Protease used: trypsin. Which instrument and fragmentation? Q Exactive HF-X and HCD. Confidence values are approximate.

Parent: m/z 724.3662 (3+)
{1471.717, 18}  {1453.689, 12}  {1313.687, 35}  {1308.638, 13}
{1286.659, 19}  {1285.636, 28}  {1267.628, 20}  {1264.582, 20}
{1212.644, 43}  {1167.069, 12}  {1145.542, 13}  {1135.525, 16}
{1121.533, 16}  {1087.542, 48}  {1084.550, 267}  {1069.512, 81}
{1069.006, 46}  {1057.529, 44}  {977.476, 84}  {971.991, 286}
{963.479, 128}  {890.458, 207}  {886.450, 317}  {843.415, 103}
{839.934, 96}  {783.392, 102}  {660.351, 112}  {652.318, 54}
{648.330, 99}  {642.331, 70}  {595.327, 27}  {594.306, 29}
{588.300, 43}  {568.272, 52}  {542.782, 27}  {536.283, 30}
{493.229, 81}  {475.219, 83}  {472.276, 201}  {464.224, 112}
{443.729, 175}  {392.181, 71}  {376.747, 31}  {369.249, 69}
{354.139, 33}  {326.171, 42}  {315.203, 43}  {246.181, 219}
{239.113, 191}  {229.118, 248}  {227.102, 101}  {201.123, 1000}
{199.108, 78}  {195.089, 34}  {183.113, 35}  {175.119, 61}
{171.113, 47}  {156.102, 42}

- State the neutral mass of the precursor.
  2170.077 Da, which is the difference m/z − 1.00728 multiplied by 3.

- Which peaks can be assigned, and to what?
  246.181 → y2
472.276 → y4
660.351 → y6
886.450 → y8
443.729 → y8^2
1084.550 → y10
542.782 → y10^2
1212.644 → y11
1313.687 → y12
783.392 → y14^2
839.934 → y15^2
890.458 → y16^2
971.991 → y17^2
648.330 → y17^3
229.118 → b2
392.181 → b3
493.229 → b4
1087.542 → b9
1285.636 → b11
475.219 → b4-H2O
588.300 → b5-H2O
1267.628 → b11-H2O
201.123 → a2
171.113 → PT-CO internal
199.108 → PT internal
227.102 → PE internal
239.113 → HT internal
326.171 → PEV internal
354.139 → DHT internal

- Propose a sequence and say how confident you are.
  DIYTIDHTKPTPESTPEVK (prob. 0.99)